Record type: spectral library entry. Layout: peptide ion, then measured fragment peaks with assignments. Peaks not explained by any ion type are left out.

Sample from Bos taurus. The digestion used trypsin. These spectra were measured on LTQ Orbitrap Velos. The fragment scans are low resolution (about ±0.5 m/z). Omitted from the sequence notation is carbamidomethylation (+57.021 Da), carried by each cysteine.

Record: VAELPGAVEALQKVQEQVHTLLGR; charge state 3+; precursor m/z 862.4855
696.55|2.7[y6] 725.38|33.1[y20+++] 763.06|10.4[y21+++] 768.54|2.1[y13++] 805.97|3.9[y22+++]
829.66|3.3[y23+++] 924.98|5.1[y16++] 974.73|5.1[y17++] 1038.80|5.8[y19++] 1078.28|4.1[y20-H2O++]
1087.33|100.0[y20++] 1143.83|3.6[y21++] 1180.74|2.1[y10] 1208.36|10.1[y22++]
Confidence in the match: 99%

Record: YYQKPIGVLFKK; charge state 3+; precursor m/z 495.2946
275.30|5.6[y2] 299.20|100.0[a2] 327.18|17.9[b2] 422.34|33.8[y3] 423.37|11.9[y3 M+1]
451.43|19.6[y8++] 455.21|8.2[b3] 515.53|33.1[y9++] 535.33|42.3[y4] 536.37|18.7[y4 M+1]
579.49|63.7[y10++] 634.38|16.6[y5] 635.43|4.6[y5 M+1] 661.14|78.2[y11++] 691.50|21.9[y6]
692.49|10.4[y6 M+1] 775.40|11.2[b6-H2O] 850.55|8.8[b7] 901.53|26.6[y8] 902.60|13.4[y8 M+1]
949.54|6.4[b8]
Confidence in the match: 99%

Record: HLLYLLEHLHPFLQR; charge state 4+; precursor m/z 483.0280
223.23|7.9[a2] 251.21|16.5[b2] 330.93|100.0[y5++] 346.39|7.0[b3-H2O] 416.35|34.8[y3]
417.34|7.2[y3 M+1] 510.37|22.2[b8++] 524.52|19.2[y8++] 527.41|18.2[b4] 563.27|29.2[y4]
564.32|9.7[y4 M+1] 588.80|37.8[y9++] 635.34|30.1[b10++] 645.50|44.6[y10++] 660.54|13.0[y5]
702.18|23.0[y11++] 797.56|10.9[y6]
Confidence in the match: 99%